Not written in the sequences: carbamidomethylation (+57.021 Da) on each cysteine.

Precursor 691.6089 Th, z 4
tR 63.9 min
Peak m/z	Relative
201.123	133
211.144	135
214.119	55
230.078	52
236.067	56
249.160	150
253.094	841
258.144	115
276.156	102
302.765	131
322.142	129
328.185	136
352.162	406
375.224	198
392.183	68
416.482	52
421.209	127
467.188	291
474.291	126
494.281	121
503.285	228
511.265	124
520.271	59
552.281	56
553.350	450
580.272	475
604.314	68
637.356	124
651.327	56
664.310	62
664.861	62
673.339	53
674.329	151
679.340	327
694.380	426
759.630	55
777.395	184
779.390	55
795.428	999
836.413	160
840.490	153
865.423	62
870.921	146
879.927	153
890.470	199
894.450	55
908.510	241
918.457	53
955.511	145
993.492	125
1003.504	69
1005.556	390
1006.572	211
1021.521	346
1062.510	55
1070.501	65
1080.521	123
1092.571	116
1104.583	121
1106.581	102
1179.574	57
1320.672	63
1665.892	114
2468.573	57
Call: DHVDLVWRPPINDGGSPITGYVVEK [0.99]
Modifications: none
Molecular formula: C125H191N33O38
Intensity explained: 68%
Cleavages seen: 18 of 24
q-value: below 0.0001
Order taken from the database: D1-H2, P9-I11, N12-D13, E24-K25
Fragment ions:
- 211.14: int PI
- 230.08: int ND
- 253.09: b2
- 258.14: y2-H2O
- 276.16: y2
- 322.14: int TGY
- 328.19: int VDL
- 352.16: b3
- 375.22: y3
- 421.21: int TGYV
- 467.19: b4
- 474.29: y4
- 494.28: y9-H2O++
- 503.29: y9++
- 511.27: b8++
- 552.28: a5
- 580.27: b5
- 637.36: y5
- 664.86: b11++
- 679.34: b6
- 694.38: y6
- 779.39: b13++
- 795.43: y7
- 836.41: b15++
- 865.42: b7
- 870.92: b16-H2O++
- 879.93: b16++
- 908.51: y8
- 1003.50: b8-H2O
- 1005.56: y9
- 1021.52: b8
- 1092.57: y20++

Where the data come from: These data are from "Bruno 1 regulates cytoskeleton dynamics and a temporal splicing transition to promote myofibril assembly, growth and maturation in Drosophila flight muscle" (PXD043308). Derived from Drosophila melanogaster. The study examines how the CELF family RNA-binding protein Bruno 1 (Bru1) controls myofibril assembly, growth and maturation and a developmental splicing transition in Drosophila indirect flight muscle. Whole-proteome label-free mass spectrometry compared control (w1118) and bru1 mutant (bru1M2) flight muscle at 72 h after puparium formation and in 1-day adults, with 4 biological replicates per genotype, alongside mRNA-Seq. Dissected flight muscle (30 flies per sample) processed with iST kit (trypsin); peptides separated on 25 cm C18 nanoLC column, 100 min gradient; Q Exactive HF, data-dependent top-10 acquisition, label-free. Digestion enzyme: trypsin. Fragmentation: HCD; instrument: Q Exactive HF.